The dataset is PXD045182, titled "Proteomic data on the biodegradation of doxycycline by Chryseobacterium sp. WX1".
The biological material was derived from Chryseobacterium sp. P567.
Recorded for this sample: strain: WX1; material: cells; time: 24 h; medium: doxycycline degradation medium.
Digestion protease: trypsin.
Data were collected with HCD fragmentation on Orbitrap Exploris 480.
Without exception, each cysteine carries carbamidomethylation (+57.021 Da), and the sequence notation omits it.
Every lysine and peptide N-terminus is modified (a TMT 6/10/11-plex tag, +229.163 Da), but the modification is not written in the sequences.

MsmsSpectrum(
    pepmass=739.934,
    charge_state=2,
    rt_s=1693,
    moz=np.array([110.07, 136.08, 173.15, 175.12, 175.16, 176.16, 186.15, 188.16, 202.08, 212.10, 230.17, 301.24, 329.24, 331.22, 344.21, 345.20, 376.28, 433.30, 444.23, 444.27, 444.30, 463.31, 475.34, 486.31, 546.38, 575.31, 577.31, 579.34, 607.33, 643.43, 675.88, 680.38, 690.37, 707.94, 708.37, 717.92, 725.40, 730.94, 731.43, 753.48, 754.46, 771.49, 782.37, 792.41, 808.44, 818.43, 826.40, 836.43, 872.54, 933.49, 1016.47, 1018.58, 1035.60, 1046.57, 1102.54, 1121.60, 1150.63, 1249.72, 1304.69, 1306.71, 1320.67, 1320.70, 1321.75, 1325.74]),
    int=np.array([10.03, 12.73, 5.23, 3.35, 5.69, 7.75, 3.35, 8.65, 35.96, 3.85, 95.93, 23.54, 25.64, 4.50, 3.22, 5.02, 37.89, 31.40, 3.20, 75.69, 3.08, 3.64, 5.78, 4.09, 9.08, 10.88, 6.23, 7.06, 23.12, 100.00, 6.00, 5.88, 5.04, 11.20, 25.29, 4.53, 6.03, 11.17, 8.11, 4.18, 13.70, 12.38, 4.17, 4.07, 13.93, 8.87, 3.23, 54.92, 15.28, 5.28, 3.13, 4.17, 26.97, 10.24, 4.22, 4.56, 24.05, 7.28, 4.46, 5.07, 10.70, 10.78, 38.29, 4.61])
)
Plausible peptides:
  VDYTQPLGK - uncertain
  VDYTQPIGK - uncertain
The sequence fits with Ile and with Leu.
Neutral mass: 1477.853 Da
Matched peaks, taking the likeliest candidate:
m/z 136.08: Y immonium
m/z 230.17: tag ion
m/z 301.24: a1
m/z 329.24: b1
m/z 376.28: y1
m/z 433.30: y2
m/z 444.27: b2
m/z 546.38: y3
m/z 579.34: a3
m/z 607.33: b3
m/z 643.43: y4
m/z 680.38: a4
m/z 690.37: b4-18
m/z 708.37: b4
m/z 754.46: y5-17
m/z 771.49: y5
m/z 808.44: a5
m/z 818.43: b5-18
m/z 836.43: b5
m/z 872.54: y6
m/z 933.49: b6
m/z 1018.58: y7-17
m/z 1035.60: y7
m/z 1046.57: b7
m/z 1150.63: y8